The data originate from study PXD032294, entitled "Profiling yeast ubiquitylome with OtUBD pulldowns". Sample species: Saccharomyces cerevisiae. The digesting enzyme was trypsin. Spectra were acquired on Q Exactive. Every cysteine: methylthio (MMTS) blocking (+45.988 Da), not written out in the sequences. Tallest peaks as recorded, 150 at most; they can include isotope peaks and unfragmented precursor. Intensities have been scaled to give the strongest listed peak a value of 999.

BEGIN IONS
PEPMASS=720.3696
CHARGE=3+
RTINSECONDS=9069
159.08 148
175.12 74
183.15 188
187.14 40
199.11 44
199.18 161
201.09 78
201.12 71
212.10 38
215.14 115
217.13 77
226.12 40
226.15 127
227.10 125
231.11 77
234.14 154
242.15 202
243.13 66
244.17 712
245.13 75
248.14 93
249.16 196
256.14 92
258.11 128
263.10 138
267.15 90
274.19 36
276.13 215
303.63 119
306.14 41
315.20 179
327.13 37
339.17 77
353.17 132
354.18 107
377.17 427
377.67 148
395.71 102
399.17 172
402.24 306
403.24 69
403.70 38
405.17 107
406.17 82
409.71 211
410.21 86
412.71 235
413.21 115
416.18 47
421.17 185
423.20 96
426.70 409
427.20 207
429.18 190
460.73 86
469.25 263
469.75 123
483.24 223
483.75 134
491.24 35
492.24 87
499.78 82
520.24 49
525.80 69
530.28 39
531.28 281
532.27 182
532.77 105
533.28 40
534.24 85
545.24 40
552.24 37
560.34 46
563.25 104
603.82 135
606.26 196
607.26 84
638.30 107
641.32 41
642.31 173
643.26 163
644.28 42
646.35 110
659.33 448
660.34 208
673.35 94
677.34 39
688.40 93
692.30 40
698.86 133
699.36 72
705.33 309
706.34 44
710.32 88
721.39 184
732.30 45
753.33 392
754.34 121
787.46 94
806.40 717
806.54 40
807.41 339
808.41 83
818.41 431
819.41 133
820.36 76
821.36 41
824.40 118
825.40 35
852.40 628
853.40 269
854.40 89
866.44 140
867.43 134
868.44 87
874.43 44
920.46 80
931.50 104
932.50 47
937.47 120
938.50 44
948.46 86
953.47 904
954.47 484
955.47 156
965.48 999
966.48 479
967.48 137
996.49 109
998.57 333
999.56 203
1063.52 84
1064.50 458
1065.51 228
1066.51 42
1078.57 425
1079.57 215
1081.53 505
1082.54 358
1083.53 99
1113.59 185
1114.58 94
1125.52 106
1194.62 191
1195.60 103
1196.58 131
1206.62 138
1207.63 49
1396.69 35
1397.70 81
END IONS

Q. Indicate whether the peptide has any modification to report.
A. Nope.

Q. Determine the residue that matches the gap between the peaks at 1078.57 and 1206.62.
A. A difference of 128.05 is observed; it matches glutamine (Q), residue mass 128.06.

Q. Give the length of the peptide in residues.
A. A total of 18 residues.

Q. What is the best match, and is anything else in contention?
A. FPQQHDVLIQFFQESAPK, 99%

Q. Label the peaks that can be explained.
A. 159.08 SA internal, 217.13 a2, 226.12 PQ internal, 226.15 y2-H2O, 242.15 IQ internal, 244.17 y2, 245.13 b2, 248.14 QF-CO internal, 258.11 QE internal, 276.13 QF internal, 315.20 y3, 354.18 PQQ internal, 377.17 b6^2, 377.67 b6^2 13C, 402.24 y4, 403.24 y4 13C, 403.70 y7^2, 405.17 FQE internal, 416.18 QESA internal, 423.20 QFF internal, 426.70 b7^2, 427.20 b7^2 13C, 483.24 b8^2, 483.75 b8^2 13C, 491.24 PQQH internal, 531.28 y5, 532.27 y9-H2O^2, 532.77 y9-H2O^2 13C, 552.24 FFQE internal, 603.82 b10^2, 606.26 PQQHD internal, 607.26 PQQHD internal 13C, 638.30 b5, 641.32 y6-H2O, 642.31 y6-NH3, 659.33 y6, 660.34 y6 13C, 705.33 PQQHDV internal, 706.34 PQQHDV internal 13C, 753.33 b6, 754.34 b6 13C, 806.40 y7, 807.41 y7 13C, 808.41 y7 13C2, 824.40 a7, 825.40 a7 13C, 852.40 b7, 853.40 b7 13C, 854.40 b7 13C2, 948.46 b8-NH3, 953.47 y8, 954.47 y8 13C, 965.48 b8, 966.48 b8 13C, 967.48 b8 13C2, 1063.52 y9-H2O, 1064.50 y9-NH3, 1065.51 y9-NH3 13C, 1066.51 y9-NH3 13C2, 1078.57 b9, 1079.57 b9 13C, 1081.53 y9, 1082.54 y9 13C, 1083.53 y9 13C2, 1194.62 y10, 1206.62 b10, 1207.63 b10 13C